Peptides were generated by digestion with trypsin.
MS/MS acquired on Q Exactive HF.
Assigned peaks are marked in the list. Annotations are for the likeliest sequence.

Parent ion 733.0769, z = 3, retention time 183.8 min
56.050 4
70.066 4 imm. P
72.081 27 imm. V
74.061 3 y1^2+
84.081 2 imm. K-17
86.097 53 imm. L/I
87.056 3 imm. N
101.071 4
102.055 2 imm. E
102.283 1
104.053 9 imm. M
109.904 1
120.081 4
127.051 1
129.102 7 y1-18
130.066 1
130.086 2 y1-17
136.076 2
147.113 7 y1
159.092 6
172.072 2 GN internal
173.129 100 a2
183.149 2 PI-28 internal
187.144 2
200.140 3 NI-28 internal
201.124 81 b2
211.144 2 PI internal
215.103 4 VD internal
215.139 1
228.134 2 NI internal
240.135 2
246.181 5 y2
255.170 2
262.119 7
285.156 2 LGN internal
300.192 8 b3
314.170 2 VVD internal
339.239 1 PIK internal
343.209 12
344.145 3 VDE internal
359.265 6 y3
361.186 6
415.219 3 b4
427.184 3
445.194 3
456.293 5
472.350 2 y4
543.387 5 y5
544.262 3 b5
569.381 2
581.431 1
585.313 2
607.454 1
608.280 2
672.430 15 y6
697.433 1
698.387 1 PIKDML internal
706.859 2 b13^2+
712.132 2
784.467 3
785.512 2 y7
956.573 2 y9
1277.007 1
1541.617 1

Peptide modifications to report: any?
None.

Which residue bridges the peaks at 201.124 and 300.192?
The peaks are 99.068 apart, matching valine (V) with residue mass 99.068.

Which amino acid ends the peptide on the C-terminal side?
K, that is, lysine.

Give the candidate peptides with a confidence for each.
* TVVDEPIKDMLGNIEALLVK [almost certain, 99%]

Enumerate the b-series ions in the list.
b2, b3, b4, b5 and b13.

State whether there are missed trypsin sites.
1 found, after K8.